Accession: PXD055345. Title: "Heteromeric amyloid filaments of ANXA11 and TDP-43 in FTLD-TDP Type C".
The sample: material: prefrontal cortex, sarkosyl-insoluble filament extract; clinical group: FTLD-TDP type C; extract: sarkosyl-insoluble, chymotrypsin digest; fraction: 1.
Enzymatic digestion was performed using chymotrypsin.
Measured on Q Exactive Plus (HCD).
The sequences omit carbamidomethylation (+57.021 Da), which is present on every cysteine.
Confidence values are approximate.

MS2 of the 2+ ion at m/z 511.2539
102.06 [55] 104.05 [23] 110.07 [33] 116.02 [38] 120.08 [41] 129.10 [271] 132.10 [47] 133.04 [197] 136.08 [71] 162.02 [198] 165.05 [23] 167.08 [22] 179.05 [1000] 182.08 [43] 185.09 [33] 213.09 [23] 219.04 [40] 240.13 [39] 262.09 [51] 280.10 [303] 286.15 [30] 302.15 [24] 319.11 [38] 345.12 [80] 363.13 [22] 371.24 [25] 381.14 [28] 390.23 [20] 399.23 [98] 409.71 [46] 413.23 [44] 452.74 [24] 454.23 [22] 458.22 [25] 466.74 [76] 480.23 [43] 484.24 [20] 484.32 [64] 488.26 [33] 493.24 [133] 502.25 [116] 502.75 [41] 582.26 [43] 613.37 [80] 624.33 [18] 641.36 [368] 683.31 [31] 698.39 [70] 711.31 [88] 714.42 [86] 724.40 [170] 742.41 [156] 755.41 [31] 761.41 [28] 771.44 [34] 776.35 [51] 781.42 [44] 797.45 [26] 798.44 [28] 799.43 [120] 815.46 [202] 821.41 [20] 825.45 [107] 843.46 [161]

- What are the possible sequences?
  RELLETTC - very high

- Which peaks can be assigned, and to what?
  102.06 → imm E
133.04 → imm C(cam)
179.05 → y1
262.09 → y2-H2O
280.10 → y2
286.15 → b2
363.13 → y3-H2O
371.24 → a3
381.14 → y3
399.23 → b3
413.23 → b7-H2O^2
613.37 → a5
624.33 → b5-NH3
641.36 → b5
714.42 → a6
724.40 → b6-H2O
742.41 → b6
815.46 → a7
825.45 → b7-H2O
843.46 → b7

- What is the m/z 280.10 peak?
  The ion y2 accounts for m/z 280.10: the last 2 residues (TC), charge 1+.

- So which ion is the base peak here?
  It is y1 at m/z 179.05: the last residue (C), charge 1+.

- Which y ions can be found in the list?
  y1, y2 and y3.